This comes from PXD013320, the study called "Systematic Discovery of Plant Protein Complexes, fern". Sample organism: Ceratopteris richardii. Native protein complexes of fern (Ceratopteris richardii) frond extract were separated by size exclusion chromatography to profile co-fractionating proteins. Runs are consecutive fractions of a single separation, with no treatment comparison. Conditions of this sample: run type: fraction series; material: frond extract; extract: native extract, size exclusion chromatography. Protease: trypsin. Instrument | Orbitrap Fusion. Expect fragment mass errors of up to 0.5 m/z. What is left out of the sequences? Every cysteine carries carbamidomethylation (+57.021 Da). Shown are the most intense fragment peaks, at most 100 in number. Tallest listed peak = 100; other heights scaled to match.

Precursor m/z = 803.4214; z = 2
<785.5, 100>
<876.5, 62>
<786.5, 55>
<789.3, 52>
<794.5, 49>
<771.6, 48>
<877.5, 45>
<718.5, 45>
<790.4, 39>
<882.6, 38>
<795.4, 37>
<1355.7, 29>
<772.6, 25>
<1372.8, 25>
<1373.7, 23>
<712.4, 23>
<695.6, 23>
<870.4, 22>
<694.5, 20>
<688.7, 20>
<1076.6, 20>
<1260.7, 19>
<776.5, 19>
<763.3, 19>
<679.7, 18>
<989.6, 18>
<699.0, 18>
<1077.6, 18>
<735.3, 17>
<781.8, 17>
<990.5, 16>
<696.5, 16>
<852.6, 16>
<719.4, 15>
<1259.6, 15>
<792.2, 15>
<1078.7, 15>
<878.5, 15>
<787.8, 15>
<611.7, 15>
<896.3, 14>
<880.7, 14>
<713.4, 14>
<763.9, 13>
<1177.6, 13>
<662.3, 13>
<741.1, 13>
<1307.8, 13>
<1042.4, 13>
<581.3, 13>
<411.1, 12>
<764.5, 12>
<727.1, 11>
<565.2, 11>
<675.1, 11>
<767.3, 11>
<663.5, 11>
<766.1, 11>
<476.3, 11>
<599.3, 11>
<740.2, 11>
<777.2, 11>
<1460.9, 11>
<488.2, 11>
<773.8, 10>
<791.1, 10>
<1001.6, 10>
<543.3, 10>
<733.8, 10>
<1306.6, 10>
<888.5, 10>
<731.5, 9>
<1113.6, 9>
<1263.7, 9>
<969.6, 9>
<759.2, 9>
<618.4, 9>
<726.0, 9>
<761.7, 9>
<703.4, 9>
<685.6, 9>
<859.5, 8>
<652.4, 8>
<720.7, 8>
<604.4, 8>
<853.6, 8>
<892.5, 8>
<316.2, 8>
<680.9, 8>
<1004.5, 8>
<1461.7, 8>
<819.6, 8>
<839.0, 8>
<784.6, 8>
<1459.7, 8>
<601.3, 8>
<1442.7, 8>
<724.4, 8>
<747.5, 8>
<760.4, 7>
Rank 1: SIVETSLSANQEISK
Confidence in the match: high
Mods: none
Elemental formula: C67H116N18O27
Calculated mass: 1604.8257 Da
Protein's organism: Ceratopteris richardii
Neutral mass: 1604.828 Da
Order not shown by the fragments: S1-I2, S8-A9
Assignments:
476.3 y4
599.3 b6-18
604.4 y5
703.4 y13(2+)
712.4 b7-18
718.5 y6
719.4 y6 M+1
794.5 prec-18(2+)
859.5 y8-17
876.5 y8
888.5 b9
989.6 y9
1076.6 y10
1113.6 b11-17
1177.6 y11
1259.6 b12
1306.6 y12
1355.7 b13-17
1372.8 b13
1373.7 b13 M+1
1442.7 b14-17
1459.7 b14